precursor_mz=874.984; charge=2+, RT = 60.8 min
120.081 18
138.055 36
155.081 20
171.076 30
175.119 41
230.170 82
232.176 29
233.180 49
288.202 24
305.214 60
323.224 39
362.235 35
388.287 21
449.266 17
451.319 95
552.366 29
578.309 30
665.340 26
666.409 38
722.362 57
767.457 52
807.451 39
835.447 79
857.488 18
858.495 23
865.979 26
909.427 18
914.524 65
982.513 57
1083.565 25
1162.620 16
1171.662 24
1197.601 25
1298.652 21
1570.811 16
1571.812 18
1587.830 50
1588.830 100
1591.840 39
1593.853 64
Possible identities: {"(tmtpro)-GSESGIFTNTK(tmtpro)": "99%"}
Mods: a TMTpro tag on the N-terminus and a TMTpro tag on K11; Theoretical neutral mass: 1747.9602 Da; Matched intensity: 53%; Source protein: Fibrinogen alpha chain (FGA, P02671); Protein's organism: Homo sapiens; Precursor neutral mass: 1747.953 Da; Residues whose order the peaks leave open: none
Identified fragments: 120.081 immonium F, 305.214 tag ion, 362.235 b_1, 449.266 b_2, 451.319 y_1, 552.366 y_2, 578.309 b_3, 665.340 b_4, 666.409 y_3, 722.362 b_5, 767.457 y_4, 807.451 a_6, 835.447 b_6, 865.979 parent-H2O++, 914.524 y_5, 982.513 b_7, 1083.565 b_8, 1171.662 y_8, 1197.601 b_9, 1298.652 b_10

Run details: The sample was obtained from Homo sapiens. Protein digestion was performed with trypsin. Fragment spectra were generated by HCD and measured on Orbitrap Exploris 480.